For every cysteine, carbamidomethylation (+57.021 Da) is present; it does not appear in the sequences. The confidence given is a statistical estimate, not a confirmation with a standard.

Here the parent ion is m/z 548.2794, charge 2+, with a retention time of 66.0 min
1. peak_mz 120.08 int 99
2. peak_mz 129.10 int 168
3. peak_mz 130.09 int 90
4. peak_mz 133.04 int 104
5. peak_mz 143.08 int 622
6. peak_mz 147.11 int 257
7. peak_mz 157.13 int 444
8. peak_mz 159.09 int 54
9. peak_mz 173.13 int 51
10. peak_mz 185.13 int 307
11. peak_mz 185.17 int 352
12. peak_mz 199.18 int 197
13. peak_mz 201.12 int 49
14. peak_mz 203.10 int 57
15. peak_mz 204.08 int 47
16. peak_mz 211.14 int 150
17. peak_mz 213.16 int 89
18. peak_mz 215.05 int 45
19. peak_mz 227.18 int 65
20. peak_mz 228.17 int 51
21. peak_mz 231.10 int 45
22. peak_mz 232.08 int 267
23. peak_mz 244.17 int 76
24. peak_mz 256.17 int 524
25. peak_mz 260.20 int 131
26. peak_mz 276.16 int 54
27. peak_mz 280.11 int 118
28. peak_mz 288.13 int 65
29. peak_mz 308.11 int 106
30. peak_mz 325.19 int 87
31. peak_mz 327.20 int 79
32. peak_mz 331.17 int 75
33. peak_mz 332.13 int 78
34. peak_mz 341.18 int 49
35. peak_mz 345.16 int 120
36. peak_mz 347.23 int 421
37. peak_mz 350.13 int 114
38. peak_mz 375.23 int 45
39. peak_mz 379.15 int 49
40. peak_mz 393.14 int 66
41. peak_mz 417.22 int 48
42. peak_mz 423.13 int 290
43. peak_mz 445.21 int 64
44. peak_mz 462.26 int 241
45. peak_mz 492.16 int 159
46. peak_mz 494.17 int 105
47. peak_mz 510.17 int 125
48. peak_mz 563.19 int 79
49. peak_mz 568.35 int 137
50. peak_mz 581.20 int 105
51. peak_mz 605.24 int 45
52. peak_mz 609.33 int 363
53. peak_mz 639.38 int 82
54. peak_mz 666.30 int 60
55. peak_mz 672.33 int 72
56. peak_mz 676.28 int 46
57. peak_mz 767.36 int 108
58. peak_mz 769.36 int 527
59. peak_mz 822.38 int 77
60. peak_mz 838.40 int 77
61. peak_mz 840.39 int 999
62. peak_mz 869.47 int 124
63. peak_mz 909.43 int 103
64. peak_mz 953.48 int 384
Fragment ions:
840.39: y7
143.08: b1
769.36: y6
256.17: b2
157.13: internal IA-CO
347.23: y3
953.48: y8
609.33: y5
185.13: internal IA
423.13: internal CFD
232.08: internal AC
147.11: y1
462.26: y4
129.10: y1-H2O
260.20: y2
510.17: internal CFDS
345.16: internal IAC
280.11: internal CF-CO
350.13: internal FDS
308.11: internal CF
494.17: internal ACFD
133.04: C(cam) immonium
120.08: F immonium
130.09: y1-NH3
327.20: b3
332.13: internal FDS-H2O
822.38: y7-H2O
228.17: a2
173.13: internal SL-CO
201.12: internal SL
379.15: internal ACF
204.08: internal AC-CO
Proposed peptides:
- [+43.0058]-VIACFDSLK (99%)
Elemental formula: C48H78N12O15S
Monoisotopic mass: 1094.5430 Da
Neutral mass: 1094.544 Da
Order not fixed by the main ion series: none

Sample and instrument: The sample is from Homo sapiens. Sample details: clinical group: histologically normal; time: adult; material: monocytes; extract: basic reversed-phase peptide fractionation; method: basic reversed-phase fractionation, LTQ Orbitrap Elite; fraction: 25. Proteins were proteolysed with trypsin. These are HCD spectra.